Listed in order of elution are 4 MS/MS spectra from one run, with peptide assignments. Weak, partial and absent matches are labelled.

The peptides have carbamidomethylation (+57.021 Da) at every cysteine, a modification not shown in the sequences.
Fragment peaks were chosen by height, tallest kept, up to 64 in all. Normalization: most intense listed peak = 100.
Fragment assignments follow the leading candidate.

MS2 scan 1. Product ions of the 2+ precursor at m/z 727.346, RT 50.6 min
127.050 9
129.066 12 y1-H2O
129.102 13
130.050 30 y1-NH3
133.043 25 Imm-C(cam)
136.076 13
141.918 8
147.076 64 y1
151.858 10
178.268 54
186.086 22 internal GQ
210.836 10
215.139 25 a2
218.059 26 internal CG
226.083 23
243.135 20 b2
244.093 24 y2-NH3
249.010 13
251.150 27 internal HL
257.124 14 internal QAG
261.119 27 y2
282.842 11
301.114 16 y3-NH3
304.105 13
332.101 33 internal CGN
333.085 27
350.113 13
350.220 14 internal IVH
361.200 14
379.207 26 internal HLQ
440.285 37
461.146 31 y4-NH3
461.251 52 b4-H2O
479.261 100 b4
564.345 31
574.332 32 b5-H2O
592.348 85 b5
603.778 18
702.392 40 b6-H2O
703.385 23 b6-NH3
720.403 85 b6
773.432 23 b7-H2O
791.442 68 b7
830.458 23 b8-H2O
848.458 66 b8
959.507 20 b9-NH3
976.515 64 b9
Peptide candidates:
  EIVHLQAGQCGNQ (uncertain, 50%)
  EIVHIQAGQCGNQ (uncertain, 50%)
These differ only by I and L, which have the same mass.
Precursor neutral mass: 1452.677 Da

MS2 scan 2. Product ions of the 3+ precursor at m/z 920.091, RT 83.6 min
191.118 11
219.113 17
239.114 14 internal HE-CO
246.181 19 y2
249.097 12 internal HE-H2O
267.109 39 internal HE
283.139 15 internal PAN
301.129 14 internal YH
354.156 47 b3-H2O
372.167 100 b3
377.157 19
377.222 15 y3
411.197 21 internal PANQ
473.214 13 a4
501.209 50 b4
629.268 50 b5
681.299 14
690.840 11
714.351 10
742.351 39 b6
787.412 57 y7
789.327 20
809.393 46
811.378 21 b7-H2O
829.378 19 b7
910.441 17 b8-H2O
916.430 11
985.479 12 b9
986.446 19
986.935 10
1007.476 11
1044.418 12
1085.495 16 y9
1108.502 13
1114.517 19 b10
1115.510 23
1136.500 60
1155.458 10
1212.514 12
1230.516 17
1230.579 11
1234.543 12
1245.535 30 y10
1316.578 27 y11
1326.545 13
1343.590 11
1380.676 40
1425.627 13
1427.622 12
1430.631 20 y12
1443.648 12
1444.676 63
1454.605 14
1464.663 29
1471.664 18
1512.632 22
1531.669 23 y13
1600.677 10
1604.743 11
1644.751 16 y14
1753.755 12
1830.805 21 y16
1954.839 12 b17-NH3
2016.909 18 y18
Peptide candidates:
  AYHEQLSVGEITNACFEPANQMVK with a sodium ion in place of a proton (+21.982 Da); the site is not settled (probable, 90%)
Protein match: Tubulin alpha chain (g.28695, A0A1B6G7P2) | Precursor neutral mass: 2757.251 Da

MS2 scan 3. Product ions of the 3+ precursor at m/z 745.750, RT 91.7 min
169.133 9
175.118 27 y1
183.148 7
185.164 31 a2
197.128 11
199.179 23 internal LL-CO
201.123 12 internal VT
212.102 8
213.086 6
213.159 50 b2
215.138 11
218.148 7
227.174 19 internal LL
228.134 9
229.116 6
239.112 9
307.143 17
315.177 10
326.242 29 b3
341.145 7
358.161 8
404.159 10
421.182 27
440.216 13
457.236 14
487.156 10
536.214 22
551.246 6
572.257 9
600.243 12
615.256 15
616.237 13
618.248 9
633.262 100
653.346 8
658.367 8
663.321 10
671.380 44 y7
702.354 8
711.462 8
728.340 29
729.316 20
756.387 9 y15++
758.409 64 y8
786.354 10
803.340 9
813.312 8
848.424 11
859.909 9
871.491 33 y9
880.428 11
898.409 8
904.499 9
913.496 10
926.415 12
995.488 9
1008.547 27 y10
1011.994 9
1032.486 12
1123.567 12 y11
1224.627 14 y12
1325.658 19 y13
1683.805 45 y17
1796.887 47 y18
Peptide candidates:
  VLLLLGDSVTTDHISPAGSIAR (secure, 99%)
Theoretical neutral mass: 2234.2270 Da | Bonds covered: 13 of 21 | Precursor neutral mass: 2234.228 Da | Termini: one end was not made by the enzyme | Order taken from the database: V1-L2, G6-D7, S8-V9, P16-A21

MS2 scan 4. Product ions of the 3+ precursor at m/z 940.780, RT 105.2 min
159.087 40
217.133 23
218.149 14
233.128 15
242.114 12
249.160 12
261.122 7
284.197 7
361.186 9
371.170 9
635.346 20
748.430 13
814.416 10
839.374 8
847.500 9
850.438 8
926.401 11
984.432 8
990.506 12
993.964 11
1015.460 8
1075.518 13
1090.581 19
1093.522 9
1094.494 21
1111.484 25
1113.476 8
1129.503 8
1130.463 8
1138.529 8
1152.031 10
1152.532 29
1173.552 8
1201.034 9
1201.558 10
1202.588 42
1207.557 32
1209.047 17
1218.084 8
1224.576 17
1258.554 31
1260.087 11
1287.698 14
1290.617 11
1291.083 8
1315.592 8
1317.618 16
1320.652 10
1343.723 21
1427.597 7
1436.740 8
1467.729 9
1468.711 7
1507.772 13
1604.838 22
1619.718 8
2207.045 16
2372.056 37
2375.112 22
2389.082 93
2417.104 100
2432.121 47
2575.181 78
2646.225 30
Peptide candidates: unknown
Precursor neutral mass: 2819.318 Da

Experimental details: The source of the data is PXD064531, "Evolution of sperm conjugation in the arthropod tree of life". The study traces how sperm conjugation evolved across arthropods and uses comparative proteomics of spermatostyles (sperm conjugate structures) from true bugs to test for molecular convergence with beetles. Spermatostyles pooled from several males were prepared in two replicate samples per species, each split into four gel slices. Sample details: organism: Cuerna striata; material: spermatostyles (pooled from several males); extract: SDS-PAGE gel slice, in-gel tryptic digest; fraction: gel slice 3. The proteins underwent trypsin digestion. Which instrument? Orbitrap Fusion Lumos.